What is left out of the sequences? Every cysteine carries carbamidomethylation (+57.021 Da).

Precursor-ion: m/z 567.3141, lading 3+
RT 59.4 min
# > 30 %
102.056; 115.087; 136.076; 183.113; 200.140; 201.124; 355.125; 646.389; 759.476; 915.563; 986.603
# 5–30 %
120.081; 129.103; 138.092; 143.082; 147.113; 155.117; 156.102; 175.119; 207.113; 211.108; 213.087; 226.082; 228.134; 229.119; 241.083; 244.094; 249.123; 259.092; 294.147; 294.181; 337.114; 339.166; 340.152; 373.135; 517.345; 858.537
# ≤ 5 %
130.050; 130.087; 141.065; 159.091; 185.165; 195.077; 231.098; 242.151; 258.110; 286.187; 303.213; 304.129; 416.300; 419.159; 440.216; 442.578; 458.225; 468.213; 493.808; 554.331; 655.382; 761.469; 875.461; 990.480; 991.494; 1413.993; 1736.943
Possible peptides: {"EVEENLAGVIETLKR": "99%"}
Modified residues: none; Calculated mass: 1698.9152 Da; Matched intensity: 62%; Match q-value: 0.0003; Neutral mass: 1698.920 Da; Stretches of unproven order: E1-V2, E3-L6
Labelled peaks: 175.119: y1, 303.213: y2, 416.300: y3, 517.345: y4, 646.389: y5, 759.476: y6, 858.537: y7, 915.563: y8, 986.603: y9, 493.808: y9++, 229.119: b2, 286.187: y2-NH3, 200.140: y3-NH3++, 211.108: b2-H2O, 340.152: b3-H2O, 102.056: a1, 201.124: a2, 213.087: int(ET-H2O), 226.082: int(EN-H2O), 228.134: int(NL), 231.098: int(ET), 241.083: int(EE-H2O), 242.151: int(LAG), 244.094: int(EN), 259.092: int(EE), 355.125: int(EEN-H2O), 373.135: int(EEN)

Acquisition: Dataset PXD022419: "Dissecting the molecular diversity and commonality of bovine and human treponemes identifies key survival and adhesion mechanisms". The sample: material: cell pellet. The enzyme used for digestion was trypsin. Data acquired on Q Exactive.